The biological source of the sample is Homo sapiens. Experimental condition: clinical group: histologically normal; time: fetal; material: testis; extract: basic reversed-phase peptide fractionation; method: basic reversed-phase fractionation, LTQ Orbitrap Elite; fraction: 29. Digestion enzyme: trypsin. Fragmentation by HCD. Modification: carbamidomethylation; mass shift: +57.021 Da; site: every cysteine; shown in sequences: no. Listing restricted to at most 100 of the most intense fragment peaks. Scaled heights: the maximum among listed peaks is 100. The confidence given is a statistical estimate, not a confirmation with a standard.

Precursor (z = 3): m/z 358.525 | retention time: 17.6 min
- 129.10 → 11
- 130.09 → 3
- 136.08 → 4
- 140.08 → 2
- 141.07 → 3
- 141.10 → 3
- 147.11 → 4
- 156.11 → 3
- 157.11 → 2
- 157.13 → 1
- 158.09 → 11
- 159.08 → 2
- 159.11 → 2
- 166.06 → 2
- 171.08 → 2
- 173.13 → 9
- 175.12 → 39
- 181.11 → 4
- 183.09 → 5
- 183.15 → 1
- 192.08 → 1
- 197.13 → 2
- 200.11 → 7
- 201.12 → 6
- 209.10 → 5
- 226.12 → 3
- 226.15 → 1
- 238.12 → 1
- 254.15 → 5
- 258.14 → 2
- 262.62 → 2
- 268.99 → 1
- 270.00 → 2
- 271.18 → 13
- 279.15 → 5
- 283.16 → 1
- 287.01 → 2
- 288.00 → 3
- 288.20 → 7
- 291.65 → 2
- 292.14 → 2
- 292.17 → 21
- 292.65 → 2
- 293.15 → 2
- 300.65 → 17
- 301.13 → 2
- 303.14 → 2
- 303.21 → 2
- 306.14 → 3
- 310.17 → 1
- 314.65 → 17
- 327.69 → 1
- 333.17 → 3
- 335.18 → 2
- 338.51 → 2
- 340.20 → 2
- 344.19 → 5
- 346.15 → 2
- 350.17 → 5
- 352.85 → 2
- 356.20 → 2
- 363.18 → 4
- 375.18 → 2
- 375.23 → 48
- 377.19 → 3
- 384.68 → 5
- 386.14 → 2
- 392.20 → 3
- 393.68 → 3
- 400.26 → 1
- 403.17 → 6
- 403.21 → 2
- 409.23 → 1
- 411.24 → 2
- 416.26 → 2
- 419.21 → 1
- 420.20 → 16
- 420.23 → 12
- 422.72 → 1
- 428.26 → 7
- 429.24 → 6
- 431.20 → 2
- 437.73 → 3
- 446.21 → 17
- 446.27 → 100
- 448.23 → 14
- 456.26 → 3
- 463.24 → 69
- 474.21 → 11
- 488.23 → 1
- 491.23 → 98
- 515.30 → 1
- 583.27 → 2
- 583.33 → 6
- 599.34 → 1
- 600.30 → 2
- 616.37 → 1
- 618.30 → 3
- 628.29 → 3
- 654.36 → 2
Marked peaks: y1 175.12, y2 288.20, y3 375.23, y4 446.27, y5 583.33, y5(2+) 292.17, y6 654.36, y6(2+) 327.69, y7(2+) 356.20, y8(2+) 437.73, b1 200.11, b2 363.18, b3 420.20, b4 491.23, b5 628.29, b5(2+) 314.65, b6(2+) 350.17, b7(2+) 393.68, y1-H2O 157.11, y1-NH3 158.09, y2-NH3 271.18, y4-H2O 428.26, y4-NH3 429.24, y5-H2O(2+) 283.16, b2-NH3 346.15, b3-NH3 403.17, b4-NH3 474.21, b5-NH3(2+) 306.14, b7-H2O(2+) 384.68, a2 335.18, a3 392.20, a4 463.24, a5 600.30, precursor-NH3(3+) 352.85, internal AS-H2O 141.07, internal AS 159.08, internal SL-CO 173.13, internal AH-CO 181.11, internal SL 201.12, internal AH 209.10, imm Y 136.08
Likeliest peptide: (+43.01)-RYGAHASLR (prob. 0.99)
Formula: C45H72N18O13
Monoisotopic mass: 1072.5526 Da
Matched intensity: 75%
From protein: Olfactomedin-like protein 3 (OLFML3, Q9NRN5)
Measured neutral mass: 1072.553 Da